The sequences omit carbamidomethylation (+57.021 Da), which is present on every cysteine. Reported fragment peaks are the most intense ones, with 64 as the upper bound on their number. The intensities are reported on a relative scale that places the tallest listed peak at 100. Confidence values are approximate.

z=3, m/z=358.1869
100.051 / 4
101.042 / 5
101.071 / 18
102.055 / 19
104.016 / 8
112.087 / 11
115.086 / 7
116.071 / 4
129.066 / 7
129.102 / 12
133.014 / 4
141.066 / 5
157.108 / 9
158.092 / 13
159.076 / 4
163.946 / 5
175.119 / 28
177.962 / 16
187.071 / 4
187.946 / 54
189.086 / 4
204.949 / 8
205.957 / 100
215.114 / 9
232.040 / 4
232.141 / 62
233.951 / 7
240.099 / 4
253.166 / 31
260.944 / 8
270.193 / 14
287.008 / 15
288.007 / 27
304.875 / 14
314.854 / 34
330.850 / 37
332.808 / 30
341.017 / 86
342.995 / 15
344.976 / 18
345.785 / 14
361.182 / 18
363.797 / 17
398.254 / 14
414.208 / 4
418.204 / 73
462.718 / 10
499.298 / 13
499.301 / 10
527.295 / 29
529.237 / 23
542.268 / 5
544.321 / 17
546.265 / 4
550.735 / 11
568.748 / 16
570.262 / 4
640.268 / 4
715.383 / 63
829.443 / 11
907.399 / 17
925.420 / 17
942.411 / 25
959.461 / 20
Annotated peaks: 175.119 [y_1 +R] | 232.141 [y_2 +G] | 361.182 [y_3 +E] | 418.204 [y_4 +G] | 546.265 [y_5 +Q] | 959.461 [y_8 +RQE] | 270.193 [b_2 +IR] | 398.254 [b_3 +Q] | 527.295 [b_4 +E] | 157.108 [y_1-H2O] | 158.092 [y_1-NH3] | 215.114 [y_2-NH3] | 529.237 [y_5-NH3] | 253.166 [b_2-NH3] | 499.298 [a_4] | 414.208 [internal RQE] | 542.268 [internal RQEQ] | 101.071 [Q immonium] | 102.055 [E immonium] | 112.087 [R-NH3 immonium]
Candidates, best first: {"IRQEQGEGR": "99%"}
Monoisotopic mass: 1071.5421 Da | Precursor error: -3.0 ppm | Intensity explained: 35% | Bond coverage: 8 of 8 | Order not fixed by the main ion series: none

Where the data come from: enzyme=trypsin. Tandem mass spectra were obtained on Orbitrap Fusion. Peaks come from MaxQuant's processed lists, in which most multiply charged fragments are given as 1+.